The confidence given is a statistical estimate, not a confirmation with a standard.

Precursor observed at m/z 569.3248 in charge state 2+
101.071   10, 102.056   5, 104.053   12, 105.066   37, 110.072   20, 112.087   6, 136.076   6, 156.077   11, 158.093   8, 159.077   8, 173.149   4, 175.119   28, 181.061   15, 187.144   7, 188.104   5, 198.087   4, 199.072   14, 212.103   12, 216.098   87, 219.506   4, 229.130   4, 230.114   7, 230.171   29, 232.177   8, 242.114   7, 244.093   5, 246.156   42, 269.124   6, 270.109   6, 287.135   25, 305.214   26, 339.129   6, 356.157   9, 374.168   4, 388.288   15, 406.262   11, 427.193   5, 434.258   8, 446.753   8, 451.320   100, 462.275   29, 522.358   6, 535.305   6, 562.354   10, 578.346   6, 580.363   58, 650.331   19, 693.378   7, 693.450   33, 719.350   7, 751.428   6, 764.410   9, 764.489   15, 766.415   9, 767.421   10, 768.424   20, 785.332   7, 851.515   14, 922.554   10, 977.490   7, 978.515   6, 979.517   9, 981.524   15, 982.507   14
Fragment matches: y1 +K(tmtpro) = 451.32, y2 +E = 580.36, y3 +L = 693.45, y4 +A = 764.49, y5 +S = 851.52, y6 +A = 922.55, b2 +SQ = 216.10, b3 +A = 287.14, b4 +S = 374.17, y2-H2O = 562.35, b2-H2O = 198.09, b2-NH3 = 199.07, b3-H2O = 269.12, b3-NH3 = 270.11, b4-H2O = 356.16, b5-H2O = 427.19, a2 = 188.10, internal-AS = 159.08, internal-ASA-H2O = 212.10, internal-ASA = 230.11, imm(Q) = 101.07, imm(E) = 102.06, whole tag = 305.21
Peptide candidates:
- SQASALEK(tmtpro) (secure)
Mods: a TMTpro tag on K8; Monoisotopic mass: 1136.6362 Da; Error: -1.0 ppm; Explained intensity: 49%; Bond coverage: 6 of 7; Measured neutral mass: 1136.635 Da; Order not shown by the fragments: S1-Q2

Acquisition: Organism: Arabidopsis thaliana. Sample conditions: material: seedlings; medium: MS solid medium. The proteins underwent trypsin digestion. Recorded with HCD fragmentation (instrument: Q Exactive HF).